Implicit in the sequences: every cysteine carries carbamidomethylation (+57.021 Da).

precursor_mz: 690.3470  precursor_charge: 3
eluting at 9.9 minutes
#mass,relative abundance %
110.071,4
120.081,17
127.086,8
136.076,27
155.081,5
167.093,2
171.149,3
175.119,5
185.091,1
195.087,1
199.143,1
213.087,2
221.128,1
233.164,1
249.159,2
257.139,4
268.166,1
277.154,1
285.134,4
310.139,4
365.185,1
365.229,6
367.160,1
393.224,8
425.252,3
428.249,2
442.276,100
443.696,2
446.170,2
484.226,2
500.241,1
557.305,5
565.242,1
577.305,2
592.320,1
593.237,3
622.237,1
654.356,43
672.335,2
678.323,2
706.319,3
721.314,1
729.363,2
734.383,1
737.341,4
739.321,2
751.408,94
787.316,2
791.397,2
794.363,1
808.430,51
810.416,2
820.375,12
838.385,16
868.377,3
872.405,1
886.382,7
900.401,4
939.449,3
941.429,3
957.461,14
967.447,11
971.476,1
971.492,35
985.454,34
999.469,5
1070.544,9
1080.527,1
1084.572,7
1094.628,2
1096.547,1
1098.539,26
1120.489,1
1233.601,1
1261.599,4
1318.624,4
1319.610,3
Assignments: 175.119 is y1, 442.276 is y4, 557.305 is y5, 654.356 is y6, 751.408 is y7, 808.430 is y8, 971.492 is y9, 1084.572 is y10, 199.143 is b2, 393.224 is b4, 577.305 is b6, 737.341 is b7, 838.385 is b8, 985.454 is b9, 1098.539 is b10, 1261.599 is b11, 1318.624 is b12, 425.252 is y4-NH3, 734.383 is y7-NH3, 791.397 is y8-NH3, 820.375 is b8-H2O, 967.447 is b9-H2O, 484.226 is b9-H2O^2, 1080.527 is b10-H2O, 171.149 is a2, 365.229 is a4, 957.461 is a9, 1070.544 is a10, 1233.601 is a11, 127.086 is GP-CO internal, 155.081 is GP internal, 167.093 is GH-CO internal, 185.091 is PS internal, 195.087 is GH internal, 213.087 is PD internal, 249.159 is LY-CO internal, 268.166 is PAV internal, 277.154 is LY internal, 310.139 is PPD internal, 367.160 is GPPD internal, 446.170 is PSCT internal, 593.237 is PSCTF internal, 706.319 is PSCTFL internal, 110.071 is Imm-H, 120.081 is Imm-F, 136.076 is Imm-Y
Proposed peptide: VVGHPSCTFLYGPPDPAVR (confidence 99%)
Mods: only the fixed ones
Formula: C94H141N25O26S
Calculated monoisotopic mass: 2068.0200 Da
Intensity explained: 90%
Bond coverage: 13 of 18
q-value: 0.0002
Order taken from the database: G3-H4, P5-S6, P16-V18

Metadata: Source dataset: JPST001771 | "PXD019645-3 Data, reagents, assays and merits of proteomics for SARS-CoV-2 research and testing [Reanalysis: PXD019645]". Recorded for this sample: material: cells. Proteins were subjected to digestion with trypsin. Acquisition was done on Orbitrap Fusion Lumos.